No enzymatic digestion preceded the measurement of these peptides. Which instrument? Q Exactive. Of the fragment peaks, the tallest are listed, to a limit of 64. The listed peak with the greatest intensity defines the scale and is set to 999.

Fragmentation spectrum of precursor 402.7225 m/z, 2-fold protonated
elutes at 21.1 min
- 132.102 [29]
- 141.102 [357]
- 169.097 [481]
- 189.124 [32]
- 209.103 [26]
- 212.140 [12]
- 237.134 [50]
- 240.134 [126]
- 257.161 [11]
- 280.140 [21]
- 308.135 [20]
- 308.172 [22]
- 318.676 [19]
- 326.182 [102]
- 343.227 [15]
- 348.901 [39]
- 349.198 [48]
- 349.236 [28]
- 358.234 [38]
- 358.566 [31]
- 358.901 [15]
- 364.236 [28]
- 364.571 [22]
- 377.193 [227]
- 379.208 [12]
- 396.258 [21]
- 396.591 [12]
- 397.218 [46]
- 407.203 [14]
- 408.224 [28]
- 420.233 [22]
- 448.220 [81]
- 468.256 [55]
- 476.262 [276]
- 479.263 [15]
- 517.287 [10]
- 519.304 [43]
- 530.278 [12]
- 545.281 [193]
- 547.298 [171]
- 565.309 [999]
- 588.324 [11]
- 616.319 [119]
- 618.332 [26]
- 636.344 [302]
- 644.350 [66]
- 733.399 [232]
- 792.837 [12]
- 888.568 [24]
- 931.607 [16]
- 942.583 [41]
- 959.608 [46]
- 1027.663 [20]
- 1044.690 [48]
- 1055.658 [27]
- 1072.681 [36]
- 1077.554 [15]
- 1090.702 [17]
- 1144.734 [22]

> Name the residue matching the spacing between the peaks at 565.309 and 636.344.
Taking the difference yields 71.035, in agreement with alanine (A), residue mass 71.037.

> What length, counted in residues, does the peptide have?
9 amino acid residues.

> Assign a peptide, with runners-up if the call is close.
APAPAAHVA 0.99

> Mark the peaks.
a2+	141.10
b2+	169.10
y2+	189.12
AH internal	209.10
a3+	212.14
HV internal	237.13
b3+	240.13
AAH internal	280.14
y3-H2O+	308.17
y7++	318.68
y3+	326.18
PAAH internal	377.19
y4-H2O+	379.21
y4+	397.22
b5+	408.22
y5+	468.26
PAAHV internal	476.26
b6+	479.26
PAPAAH internal	545.28
y6+	565.31
a7+	588.32
b7+	616.32
y7+	636.34
y8+	733.40

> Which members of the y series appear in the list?
y2, y3, y4, y5, y6, y7 and y8.

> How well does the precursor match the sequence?
Theoretical m/z 402.7218; mass error +1.8 ppm.

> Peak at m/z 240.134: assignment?
m/z 240.134 is due to b3+, that is, the first 3 residues (APA), charge 1+.